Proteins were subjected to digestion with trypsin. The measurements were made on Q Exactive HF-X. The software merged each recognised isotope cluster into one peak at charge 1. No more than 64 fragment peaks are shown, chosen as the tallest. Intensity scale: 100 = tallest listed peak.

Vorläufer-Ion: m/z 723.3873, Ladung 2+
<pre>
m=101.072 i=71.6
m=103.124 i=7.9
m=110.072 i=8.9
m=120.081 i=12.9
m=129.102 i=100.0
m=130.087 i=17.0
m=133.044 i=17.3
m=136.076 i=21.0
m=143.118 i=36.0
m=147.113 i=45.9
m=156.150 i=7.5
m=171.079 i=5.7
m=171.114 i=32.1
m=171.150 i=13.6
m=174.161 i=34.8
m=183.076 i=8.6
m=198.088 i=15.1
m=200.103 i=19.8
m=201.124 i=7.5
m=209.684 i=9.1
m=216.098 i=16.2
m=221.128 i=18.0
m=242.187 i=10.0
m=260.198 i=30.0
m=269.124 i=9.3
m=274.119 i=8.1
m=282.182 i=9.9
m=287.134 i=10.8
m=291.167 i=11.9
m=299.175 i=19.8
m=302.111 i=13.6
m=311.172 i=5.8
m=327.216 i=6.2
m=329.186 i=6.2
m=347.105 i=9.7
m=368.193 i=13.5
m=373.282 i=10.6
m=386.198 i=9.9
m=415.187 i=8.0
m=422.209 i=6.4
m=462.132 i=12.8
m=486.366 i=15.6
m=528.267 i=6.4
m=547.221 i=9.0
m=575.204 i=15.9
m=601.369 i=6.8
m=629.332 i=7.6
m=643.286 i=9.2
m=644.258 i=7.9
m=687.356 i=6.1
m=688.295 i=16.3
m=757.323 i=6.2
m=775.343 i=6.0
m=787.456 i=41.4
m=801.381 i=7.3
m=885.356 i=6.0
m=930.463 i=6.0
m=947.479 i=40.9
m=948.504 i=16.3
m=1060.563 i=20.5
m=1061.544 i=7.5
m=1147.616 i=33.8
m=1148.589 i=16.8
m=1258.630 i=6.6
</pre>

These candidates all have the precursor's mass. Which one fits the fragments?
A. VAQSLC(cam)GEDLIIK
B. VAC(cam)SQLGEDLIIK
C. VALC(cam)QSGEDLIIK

A (VAQSLC(cam)GEDLIIK).

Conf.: 99%
Ion assignments:
mz,ion
147.113,y1
260.198,y2
373.282,y3
486.366,y4
787.456,y7
947.479,y8
1060.563,y9
1147.616,y10
171.114,b2
299.175,b3
386.198,b4
129.102,y1-H2O
130.087,y1-NH3
242.187,y2-H2O
930.463,y8-NH3
1258.630,y11-NH3
629.332,y11-H2O^2
368.193,b4-H2O
143.118,a2
269.124,int(AQS-H2O)
287.134,int(AQS)
347.105,int(C(cam)GE)
462.132,int(C(cam)GED)
101.072,Q immonium
133.044,C(cam) immonium